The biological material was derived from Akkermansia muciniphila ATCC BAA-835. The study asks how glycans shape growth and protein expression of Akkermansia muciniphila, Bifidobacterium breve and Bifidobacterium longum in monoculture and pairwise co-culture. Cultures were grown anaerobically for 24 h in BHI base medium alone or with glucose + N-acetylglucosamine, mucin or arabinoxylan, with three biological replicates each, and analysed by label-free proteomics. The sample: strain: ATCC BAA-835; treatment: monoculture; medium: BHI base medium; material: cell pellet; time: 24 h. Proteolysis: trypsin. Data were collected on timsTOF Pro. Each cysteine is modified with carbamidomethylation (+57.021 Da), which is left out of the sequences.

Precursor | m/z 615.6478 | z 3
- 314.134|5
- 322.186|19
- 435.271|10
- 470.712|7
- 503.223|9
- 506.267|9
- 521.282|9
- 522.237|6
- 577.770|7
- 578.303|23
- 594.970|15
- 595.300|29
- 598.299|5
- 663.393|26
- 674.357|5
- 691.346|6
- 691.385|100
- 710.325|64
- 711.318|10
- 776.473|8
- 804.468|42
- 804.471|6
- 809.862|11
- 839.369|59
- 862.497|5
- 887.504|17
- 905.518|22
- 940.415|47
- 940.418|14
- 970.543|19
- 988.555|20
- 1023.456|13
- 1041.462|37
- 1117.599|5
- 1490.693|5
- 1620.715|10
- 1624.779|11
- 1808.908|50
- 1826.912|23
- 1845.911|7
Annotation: 435.271 = y3 +IFR | 595.300 = y4 +C | 710.325 = y5 +D | 839.369 = y6 +E | 940.418 = y7 +T | 470.712 = y7(2+) | 1041.462 = y8 +T | 322.186 = b3 +ALH | 521.282 = b5 +QA | 578.303 = b6 +G | 691.385 = b7 +L | 804.471 = b8 +I | 905.518 = b9 +T | 1023.456 = y8-H2O | 674.357 = b7-NH3 | 887.504 = b9-H2O | 988.555 = b10-H2O | 1117.599 = b11-H2O | 663.393 = a7 | 776.473 = a8
Proposed sequence: ALHQAGLITTEDCIFR
How sure: 99%
PTMs: only the fixed ones
Monoisotopic mass: 1843.9251 Da
Precursor mass error: -1.9 ppm
Intensity explained: 62%
Bonds covered: 10 of 15
Protein match: Twitching motility protein (Amuc_0165, B2ULW5)
Location: 331-346
Protein's organism: Akkermansia muciniphila
Order taken from the database: A1-H3, Q4-A5, I14-R16